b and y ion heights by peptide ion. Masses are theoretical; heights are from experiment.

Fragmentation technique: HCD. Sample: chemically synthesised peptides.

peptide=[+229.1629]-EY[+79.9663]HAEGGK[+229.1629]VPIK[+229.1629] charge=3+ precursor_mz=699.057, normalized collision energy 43
[359.2128, 310] b1
[370.1543, 70] b3(2+)
[376.2757, 550] y1
[489.3598, 100] y2
[521.8730, 20] y5(2+)
[550.3838, 40] y6(2+)
[578.8945, 170] y7(2+)
[586.4125, 1000] y3
[602.2424, 170] b2
[643.4158, 60] y8(2+)
[678.9344, 90] y9(2+)
[685.4810, 150] y4
[705.8446, 220] b8(2+)
[739.3014, 160] b3
[747.4639, 60] y10(2+)
[755.3788, 70] b9(2+)
[810.3385, 90] b4
[860.4472, 20] b11(2+)
[868.9787, 20] y11(2+)
[939.3811, 100] b5
[996.4025, 30] b6
[1053.4240, 40] b7
[1156.7819, 20] y7

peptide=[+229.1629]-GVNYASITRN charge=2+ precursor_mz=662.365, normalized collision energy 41
[133.0608, 60] y1
[287.1917, 350] b1
[289.1619, 50] y2
[386.2601, 250] b2
[390.2096, 40] y3
[500.3030, 820] b3
[503.2936, 40] y4
[590.3256, 80] y5
[596.3378, 210] b9(2+)
[661.3628, 120] y6
[663.3663, 760] b4
[734.4034, 730] b5
[821.4355, 1000] b6
[824.4261, 200] y7
[934.5195, 160] b7
[938.4690, 140] y8
[1035.5673, 160] b8
[1037.5375, 140] y9

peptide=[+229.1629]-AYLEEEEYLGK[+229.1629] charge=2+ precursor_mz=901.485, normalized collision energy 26
[301.2073, 670] b1
[376.2757, 300] y1
[433.2972, 1000] y2
[464.2707, 580] b2
[546.3813, 460] y3
[577.3547, 520] b3
[706.3973, 540] b4
[709.4446, 510] y4
[751.3848, 20] y10(2+)
[835.4399, 380] b5
[838.4872, 330] y5
[964.4825, 320] b6
[967.5298, 350] y6
[1093.5251, 410] b7
[1096.5724, 390] y7
[1225.6150, 340] y8
[1256.5884, 250] b8
[1338.6990, 260] y9
[1369.6725, 290] b9
[1426.6940, 100] b10
[1501.7623, 250] y10

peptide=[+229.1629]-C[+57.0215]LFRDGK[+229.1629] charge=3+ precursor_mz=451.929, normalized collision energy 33
[274.6657, 18] y3(2+)
[352.7163, 55] y4(2+)
[376.2757, 818] y1
[390.2009, 436] b1
[403.7309, 327] b4(2+)
[426.2505, 109] y5(2+)
[433.2972, 1000] y2
[461.2443, 800] b5(2+)
[482.7925, 127] y6(2+)
[489.7551, 36] b6(2+)
[503.2849, 691] b2
[548.3242, 655] y3
[650.3533, 200] b3
[704.4252, 36] y4

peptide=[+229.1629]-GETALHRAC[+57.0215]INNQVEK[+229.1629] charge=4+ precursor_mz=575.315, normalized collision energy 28
[253.1628, 10] y2(2+)
[302.6970, 50] y3(2+)
[366.7263, 20] y4(2+)
[376.2757, 230] y1
[409.2151, 20] b9(3+)
[419.7346, 20] b6(2+)
[423.7478, 10] y5(2+)
[446.9099, 10] b10(3+)
[484.9242, 110] b11(3+)
[497.7852, 20] b7(2+)
[505.3183, 1000] y2
[522.9385, 430] b12(3+)
[533.3038, 30] b8(2+)
[565.6246, 980] b13(3+)
[588.3190, 30] b4
[598.6475, 110] b14(3+)
[604.3867, 430] y3
[613.3191, 50] b9(2+)
[641.6617, 20] b15(3+)
[669.8611, 110] b10(2+)
[701.4031, 20] b5
[726.8826, 250] b11(2+)
[732.4453, 30] y4
[783.9041, 240] b12(2+)
[846.4882, 10] y5
[847.9333, 290] b13(2+)
[897.4675, 20] b14(2+)

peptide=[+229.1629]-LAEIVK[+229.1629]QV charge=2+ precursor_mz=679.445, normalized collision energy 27
[246.1448, 40] y2
[343.2543, 640] b1
[414.2914, 300] b2
[543.3340, 360] b3
[556.8758, 710] b6(2+)
[603.4027, 310] y3
[620.9051, 1000] b7(2+)
[656.4180, 270] b4
[702.4711, 290] y4
[755.4865, 220] b5
[815.5552, 190] y5
[944.5978, 170] y6
[1015.6349, 310] y7